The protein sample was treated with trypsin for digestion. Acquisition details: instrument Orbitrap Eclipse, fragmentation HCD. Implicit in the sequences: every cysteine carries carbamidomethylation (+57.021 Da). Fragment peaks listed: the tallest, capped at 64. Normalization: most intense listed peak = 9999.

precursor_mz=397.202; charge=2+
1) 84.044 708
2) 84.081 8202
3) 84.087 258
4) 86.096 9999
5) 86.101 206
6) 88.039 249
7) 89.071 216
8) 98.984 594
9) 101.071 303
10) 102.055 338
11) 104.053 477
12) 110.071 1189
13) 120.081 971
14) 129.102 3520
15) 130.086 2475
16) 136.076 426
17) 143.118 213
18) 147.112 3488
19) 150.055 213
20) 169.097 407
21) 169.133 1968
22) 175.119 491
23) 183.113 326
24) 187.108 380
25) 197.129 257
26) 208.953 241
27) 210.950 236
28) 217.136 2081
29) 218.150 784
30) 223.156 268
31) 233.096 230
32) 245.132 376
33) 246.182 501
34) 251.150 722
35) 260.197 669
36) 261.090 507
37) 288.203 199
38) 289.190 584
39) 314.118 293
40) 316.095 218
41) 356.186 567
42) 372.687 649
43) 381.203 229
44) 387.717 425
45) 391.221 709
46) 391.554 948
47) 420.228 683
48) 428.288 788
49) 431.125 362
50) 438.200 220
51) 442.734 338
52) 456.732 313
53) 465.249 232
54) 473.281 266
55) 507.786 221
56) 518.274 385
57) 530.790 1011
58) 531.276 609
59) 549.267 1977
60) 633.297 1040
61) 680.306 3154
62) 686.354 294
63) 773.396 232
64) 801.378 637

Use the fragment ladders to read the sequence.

For precursor m/z 397.202 and charge 2+: neutral mass 792.389 Da.

Take water plus a proton (19.018) as the start and read the y series from the C-terminus:
y1 147.112: +128.094 = K
y2 218.150: +71.038 = A
y3 289.190: +71.040 = A
y4 420.228: +131.038 = M
y5 549.267: +129.039 = E
y6 680.306: +131.039 = M
MH+ minus the last y ion: 113.09 = L/I

For the matched peptide, IMEMAAK, the calculated mass is 792.387 Da. The masses do not tell L from I, so that choice is not read from the ladders.

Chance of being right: 0.90
Identified fragments: imm E-H2O at 84.044 | imm K-NH3 at 84.081 | imm L/I at 86.096 | imm E at 102.055 | imm M at 104.053 | y1-H2O at 129.102 | y1-NH3 at 130.086 | y1 at 147.112 | a2 at 217.136 | y2 at 218.150 | ME-CO internal at 233.096 | b2 at 245.132 | ME internal at 261.090 | y3 at 289.190 | y4 at 420.228 | y5 at 549.267 | y6 at 680.306